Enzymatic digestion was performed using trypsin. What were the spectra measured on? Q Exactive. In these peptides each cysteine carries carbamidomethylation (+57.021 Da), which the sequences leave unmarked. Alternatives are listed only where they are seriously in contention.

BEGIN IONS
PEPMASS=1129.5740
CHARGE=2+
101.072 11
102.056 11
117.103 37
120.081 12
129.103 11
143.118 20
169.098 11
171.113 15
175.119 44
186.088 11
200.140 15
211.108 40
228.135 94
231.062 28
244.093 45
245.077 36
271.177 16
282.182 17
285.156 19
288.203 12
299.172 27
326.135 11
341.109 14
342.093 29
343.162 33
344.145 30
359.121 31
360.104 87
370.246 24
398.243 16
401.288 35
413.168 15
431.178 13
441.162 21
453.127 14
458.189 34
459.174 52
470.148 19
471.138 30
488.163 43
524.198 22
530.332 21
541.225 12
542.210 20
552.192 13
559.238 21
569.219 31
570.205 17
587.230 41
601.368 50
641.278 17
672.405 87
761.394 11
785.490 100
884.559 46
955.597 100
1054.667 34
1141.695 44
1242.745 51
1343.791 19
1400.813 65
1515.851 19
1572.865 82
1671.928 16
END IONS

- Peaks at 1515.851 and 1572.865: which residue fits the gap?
  Observed 57.014, residue mass 57.021, matched to glycine (G).

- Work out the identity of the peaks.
  175.12 (y1+), 288.20 (y2+), 401.29 (y3+), 530.33 (y4+), 601.37 (y5+), 672.41 (y6+), 785.49 (y7+), 884.56 (y8+), 955.60 (y9+), 1054.67 (y10+), 1141.70 (y11+), 1242.75 (y12+), 1343.79 (y13+), 1400.81 (y14+), 1515.85 (y15+), 1572.87 (y16+), 1671.93 (y17+), 228.14 (b2+), 343.16 (b3+), 458.19 (b4+), 587.23 (b5+), 271.18 (y2-NH3+), 211.11 (b2-NH3+), 326.14 (b3-NH3+), 441.16 (b4-NH3+), 569.22 (b5-H2O+), 570.21 (b5-NH3+), 200.14 (a2+), 559.24 (a5+), 143.12 (VA-CO internal), 171.11 (VA internal), 231.06 (DD internal), 244.09 (QD internal), 245.08 (DE internal), 342.09 (DDE-H2O internal), 344.15 (DEV internal), 359.12 (QDD internal), 360.10 (DDE internal), 459.17 (DDEV internal), 488.16 (QDDE internal), 101.07 (Q immonium), 102.06 (E immonium)

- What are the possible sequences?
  {"VQDDEVGDGTTSVAVLAAELLR": "near certain, 99%"}

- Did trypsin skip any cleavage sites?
  It has none.

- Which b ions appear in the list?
  b2, b3, b4 and b5.